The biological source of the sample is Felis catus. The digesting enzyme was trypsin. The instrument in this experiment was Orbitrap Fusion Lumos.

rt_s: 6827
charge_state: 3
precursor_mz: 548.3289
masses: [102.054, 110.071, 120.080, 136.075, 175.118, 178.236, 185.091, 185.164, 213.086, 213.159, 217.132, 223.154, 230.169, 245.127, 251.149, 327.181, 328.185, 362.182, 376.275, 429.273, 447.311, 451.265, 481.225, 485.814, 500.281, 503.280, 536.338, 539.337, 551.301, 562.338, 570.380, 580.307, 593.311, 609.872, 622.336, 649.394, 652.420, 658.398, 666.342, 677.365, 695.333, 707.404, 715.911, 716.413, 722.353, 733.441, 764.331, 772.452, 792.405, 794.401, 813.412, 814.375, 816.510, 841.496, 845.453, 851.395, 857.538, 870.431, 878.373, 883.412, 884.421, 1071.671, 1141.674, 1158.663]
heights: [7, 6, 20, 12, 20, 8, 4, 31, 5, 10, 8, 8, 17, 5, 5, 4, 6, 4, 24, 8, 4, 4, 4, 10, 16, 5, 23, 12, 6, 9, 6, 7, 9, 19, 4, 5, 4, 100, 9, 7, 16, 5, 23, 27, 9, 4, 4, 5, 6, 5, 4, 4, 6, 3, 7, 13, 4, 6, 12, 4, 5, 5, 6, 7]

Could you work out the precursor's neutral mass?
The calculation (m/z − 1.00728) × 3 returns 1641.965 Da.

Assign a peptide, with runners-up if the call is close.
VLDPFTIK(tmt)PLDR
Confidence: confident

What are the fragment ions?
658.40 is y9(2+); 185.16 is a2; 716.41 is y10(2+) 13C; 715.91 is y10(2+); 536.34 is y7(2+); 175.12 is y1; 120.08 is immonium F; 609.87 is y8(2+); 230.17 is tag ion; 500.28 is y4; 485.81 is y6(2+); 213.16 is b2; 429.27 is y5(2+); 217.13 is int. PF-28; 328.19 is b3; 816.51 is int. PFTIK(tmt); 649.39 is y9-18(2+); 245.13 is int. PF; 772.45 is y11(2+); 213.09 is int. DP; 1071.67 is y7; 707.40 is y10-17(2+); 185.09 is int. DP-28; 857.54 is y5

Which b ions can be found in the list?
b2 and b3.

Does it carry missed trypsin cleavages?
Count: 0.

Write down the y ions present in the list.
y1, y4, y5, y6, y7, y8, y9, y10 and y11.